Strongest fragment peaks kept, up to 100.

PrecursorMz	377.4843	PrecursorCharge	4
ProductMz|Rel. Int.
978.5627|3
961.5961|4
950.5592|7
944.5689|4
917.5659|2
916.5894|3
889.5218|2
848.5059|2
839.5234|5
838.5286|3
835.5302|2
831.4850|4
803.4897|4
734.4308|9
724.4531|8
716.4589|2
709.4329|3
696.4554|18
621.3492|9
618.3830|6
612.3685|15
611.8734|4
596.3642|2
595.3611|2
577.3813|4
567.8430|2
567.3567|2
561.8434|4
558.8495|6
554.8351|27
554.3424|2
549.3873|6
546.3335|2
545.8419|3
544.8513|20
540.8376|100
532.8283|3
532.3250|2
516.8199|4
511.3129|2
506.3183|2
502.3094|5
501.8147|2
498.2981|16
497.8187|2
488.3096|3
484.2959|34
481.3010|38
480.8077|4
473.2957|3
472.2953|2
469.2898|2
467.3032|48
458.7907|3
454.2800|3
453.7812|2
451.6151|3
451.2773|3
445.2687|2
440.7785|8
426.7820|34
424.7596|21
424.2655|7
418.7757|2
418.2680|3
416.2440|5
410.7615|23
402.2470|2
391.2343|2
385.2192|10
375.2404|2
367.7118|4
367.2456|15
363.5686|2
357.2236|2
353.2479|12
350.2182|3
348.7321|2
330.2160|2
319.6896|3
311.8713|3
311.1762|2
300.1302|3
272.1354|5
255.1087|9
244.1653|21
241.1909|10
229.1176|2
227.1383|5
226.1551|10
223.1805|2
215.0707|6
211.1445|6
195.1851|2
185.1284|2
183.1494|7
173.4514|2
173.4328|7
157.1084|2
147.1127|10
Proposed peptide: [+42.0106]-LIDRPIRPLFPK
Probability: 25%
Also possible: anything else, probability 75%
Neutral mass: 1505.908 Da
Explained peaks:
y1	147.1127
y2-H2O	226.1551
y2-NH3	227.1383
a2	241.1909
y2	244.1653
y9+++	375.2404
y3	391.2343
b7-NH3++	445.2687
y11+++	451.2773
y11+++ isotope	451.6151
b7++	453.7812
b11+++	454.2800
b8++	502.3094
b9++	558.8495
b7-NH3	889.5218

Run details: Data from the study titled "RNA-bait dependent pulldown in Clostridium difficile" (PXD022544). Source species: Clostridioides difficile 630. Recorded for this sample: strain: 630; material: cell lysate; extract: RNA-bait pull-down eluate (streptavidin beads). Protein digestion was performed with trypsin. MS instrument: Orbitrap Fusion | fragmentation: HCD.